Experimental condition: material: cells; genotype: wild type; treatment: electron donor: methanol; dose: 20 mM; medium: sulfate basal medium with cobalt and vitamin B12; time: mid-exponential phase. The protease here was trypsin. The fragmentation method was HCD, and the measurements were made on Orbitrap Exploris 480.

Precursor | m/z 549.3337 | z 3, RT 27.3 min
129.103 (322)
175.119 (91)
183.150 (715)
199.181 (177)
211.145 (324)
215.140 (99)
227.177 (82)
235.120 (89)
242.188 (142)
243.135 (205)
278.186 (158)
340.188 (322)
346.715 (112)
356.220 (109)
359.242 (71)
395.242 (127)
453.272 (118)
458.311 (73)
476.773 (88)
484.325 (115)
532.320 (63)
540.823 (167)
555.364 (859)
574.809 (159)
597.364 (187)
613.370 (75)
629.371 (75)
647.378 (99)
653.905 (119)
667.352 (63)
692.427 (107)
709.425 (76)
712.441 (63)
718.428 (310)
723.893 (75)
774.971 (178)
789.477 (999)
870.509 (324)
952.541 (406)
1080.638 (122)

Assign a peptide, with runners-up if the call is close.
PLEILKYPHPVLAR (99%)

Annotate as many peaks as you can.
175.119 -> y1 +R | 359.242 -> y3 +LA | 458.311 -> y4 +V | 555.364 -> y5 +P | 278.186 -> y5²⁺ | 692.427 -> y6 +H | 346.715 -> y6²⁺ | 789.477 -> y7 +P | 395.242 -> y7²⁺ | 952.541 -> y8 +Y | 476.773 -> y8²⁺ | 1080.638 -> y9 +K | 540.823 -> y9²⁺ | 597.364 -> y10²⁺ +L | 653.905 -> y11²⁺ +I | 718.428 -> y12²⁺ +E | 774.971 -> y13²⁺ +L | 211.145 -> b2 +PL | 340.188 -> b3 +E | 453.272 -> b4 +I | 709.425 -> y12-H2O²⁺ | 183.150 -> a2 | 215.140 -> int. LE-CO | 235.120 -> int. PH | 242.188 -> int. LK | 243.135 -> int. LE | 356.220 -> int. LEI
Likely interfering peptide: LLSAVEPVIR/2 at m/z 548.84, with 227.177 -> b2 | 484.325 -> y4 | 613.370 -> y5 | 712.441 -> y6 | 870.509 -> y8